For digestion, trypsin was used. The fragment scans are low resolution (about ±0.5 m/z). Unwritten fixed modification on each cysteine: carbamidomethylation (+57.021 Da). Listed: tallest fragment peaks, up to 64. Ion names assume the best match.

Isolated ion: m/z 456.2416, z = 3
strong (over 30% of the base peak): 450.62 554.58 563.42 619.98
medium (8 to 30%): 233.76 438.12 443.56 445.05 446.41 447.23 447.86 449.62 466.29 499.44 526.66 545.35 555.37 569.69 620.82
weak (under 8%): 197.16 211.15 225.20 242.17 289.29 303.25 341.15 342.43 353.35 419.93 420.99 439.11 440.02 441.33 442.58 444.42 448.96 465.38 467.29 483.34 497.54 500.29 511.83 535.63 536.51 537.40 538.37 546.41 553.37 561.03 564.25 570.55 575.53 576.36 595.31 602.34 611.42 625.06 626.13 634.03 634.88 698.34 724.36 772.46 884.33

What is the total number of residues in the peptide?
10 residues long.

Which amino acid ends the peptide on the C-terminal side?
The residue is arginine (R).

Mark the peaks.
y2 +KR at 303.25, y3 +Y at 466.29, y3++ at 233.76, y4 +E at 595.31, y5 +E at 724.36, y7++ +LC at 499.44, y8++ +Q at 563.42, y9++ +L at 619.98, b4 at 483.34, b6 +CE at 772.46, prec-H2O+++ at 450.62, y3 isotope at 467.29

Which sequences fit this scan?
KLQLCEEYKR
Chance of being right: 99%
Could also be: none in contention

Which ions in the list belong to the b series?
b4 and b6.

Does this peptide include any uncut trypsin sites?
2; cleavage was missed after K1 and K9.

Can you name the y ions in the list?
y2, y3, y4, y5, y7, y8 and y9.

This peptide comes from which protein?
14-3-3 protein gamma (CGI_10012556, K1PPQ1), residues 79 to 88; number of other genes with the same peptide: 1.